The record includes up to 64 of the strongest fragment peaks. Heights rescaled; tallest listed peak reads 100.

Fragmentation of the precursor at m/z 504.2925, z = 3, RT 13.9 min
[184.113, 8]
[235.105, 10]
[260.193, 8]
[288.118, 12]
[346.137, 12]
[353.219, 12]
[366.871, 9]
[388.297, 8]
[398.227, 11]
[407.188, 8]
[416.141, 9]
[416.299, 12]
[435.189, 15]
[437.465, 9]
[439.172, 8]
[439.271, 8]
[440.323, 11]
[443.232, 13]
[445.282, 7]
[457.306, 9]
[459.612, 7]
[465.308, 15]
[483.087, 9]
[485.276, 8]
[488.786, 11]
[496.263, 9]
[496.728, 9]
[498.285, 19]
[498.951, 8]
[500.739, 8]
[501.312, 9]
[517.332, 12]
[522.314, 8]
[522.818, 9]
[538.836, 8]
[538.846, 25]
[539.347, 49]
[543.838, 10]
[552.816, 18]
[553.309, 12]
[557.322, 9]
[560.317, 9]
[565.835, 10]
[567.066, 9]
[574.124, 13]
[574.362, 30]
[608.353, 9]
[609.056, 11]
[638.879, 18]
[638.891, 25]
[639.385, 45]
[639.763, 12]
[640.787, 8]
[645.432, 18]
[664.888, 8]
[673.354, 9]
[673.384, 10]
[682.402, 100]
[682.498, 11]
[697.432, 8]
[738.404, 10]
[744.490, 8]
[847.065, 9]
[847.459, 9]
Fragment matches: b2+ 235.105 | y2+ 260.193 | SEA internal 288.118 | b3-H2O+ 346.137 | y3+ 388.297 | b4+ 435.189 | y8++ 465.308 | prec-H2O+++ 498.285 | y4+ 517.332 | y9++ 538.846 | y10++ 574.362 | y11++ 638.891 | y5+ 645.432 | y12-H2O++ 673.384 | y12++ 682.402 | y6+ 744.490
Candidate peptides: {"FSEAFGKVKEKLK": "high, 99%"}
Mods: none; Elemental formula: C71H115N17O19; Monoisotopic mass: 1509.8555 Da; Error: +0.1 ppm; Explained intensity: 38%; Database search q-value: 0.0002; Protein: Apolipoprotein C-I (Apoc1, P34928); Precursor neutral mass: 1509.856 Da

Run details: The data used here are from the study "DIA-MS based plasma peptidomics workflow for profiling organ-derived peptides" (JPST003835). Species sampled: Mus musculus. The sample: material: kidney; extract: endogenous peptide extract. No enzymatic digestion preceded the measurement of these peptides. The data come from timsTOF HT.